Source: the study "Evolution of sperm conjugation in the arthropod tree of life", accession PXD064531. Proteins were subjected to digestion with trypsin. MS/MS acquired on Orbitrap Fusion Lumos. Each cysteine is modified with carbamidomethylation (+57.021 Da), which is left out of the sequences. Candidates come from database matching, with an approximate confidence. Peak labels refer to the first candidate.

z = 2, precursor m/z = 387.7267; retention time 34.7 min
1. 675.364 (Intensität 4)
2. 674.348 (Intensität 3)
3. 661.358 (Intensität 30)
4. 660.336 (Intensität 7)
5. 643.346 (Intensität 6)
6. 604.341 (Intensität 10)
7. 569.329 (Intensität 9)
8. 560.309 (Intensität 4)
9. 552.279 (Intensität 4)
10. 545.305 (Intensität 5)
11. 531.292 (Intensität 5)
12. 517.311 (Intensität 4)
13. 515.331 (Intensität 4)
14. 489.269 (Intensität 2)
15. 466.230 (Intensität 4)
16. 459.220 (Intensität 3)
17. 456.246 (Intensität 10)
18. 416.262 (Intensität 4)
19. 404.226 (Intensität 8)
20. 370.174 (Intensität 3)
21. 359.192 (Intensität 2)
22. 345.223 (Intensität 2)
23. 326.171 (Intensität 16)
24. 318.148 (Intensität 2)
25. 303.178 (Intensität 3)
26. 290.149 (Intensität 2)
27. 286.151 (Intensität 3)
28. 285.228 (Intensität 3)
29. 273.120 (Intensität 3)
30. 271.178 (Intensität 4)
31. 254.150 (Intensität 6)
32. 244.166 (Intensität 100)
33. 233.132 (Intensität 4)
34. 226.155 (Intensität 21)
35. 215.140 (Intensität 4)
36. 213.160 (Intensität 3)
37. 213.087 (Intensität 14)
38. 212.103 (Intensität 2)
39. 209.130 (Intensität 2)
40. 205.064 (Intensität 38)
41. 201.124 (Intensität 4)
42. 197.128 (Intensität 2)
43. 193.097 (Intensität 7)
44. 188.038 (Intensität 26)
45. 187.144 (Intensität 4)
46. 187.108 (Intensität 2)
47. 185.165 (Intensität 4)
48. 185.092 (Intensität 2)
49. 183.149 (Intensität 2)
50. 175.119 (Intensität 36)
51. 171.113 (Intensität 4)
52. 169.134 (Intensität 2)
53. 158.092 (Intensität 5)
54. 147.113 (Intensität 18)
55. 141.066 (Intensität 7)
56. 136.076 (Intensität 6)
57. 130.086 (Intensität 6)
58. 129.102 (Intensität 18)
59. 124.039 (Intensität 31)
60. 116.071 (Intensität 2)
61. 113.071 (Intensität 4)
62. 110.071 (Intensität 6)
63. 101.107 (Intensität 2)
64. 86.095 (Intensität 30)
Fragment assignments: y1 (175.119); y2 (303.178); y3 (404.226); y4 (517.311); y5 (604.341); y6 (661.358); b2 (171.113); y1-NH3 (158.092); y2-NH3 (286.151); L/I immonium (86.095)
Peptide: LGSLTQR - very strong
Elemental formula: C32H59N11O11
Explained intensity: 22%
Cleavages seen: 6 of 6
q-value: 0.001
Residues the ladder does not order: none
Probable co-eluting peptide: GM(+15.99)LPDPK, 2+, precursor 387.20. Ions: y1 (147.113); b2 (205.064); y2 (244.166); b3 (318.148); y3 (359.192); y4 (456.246); y5 (569.329)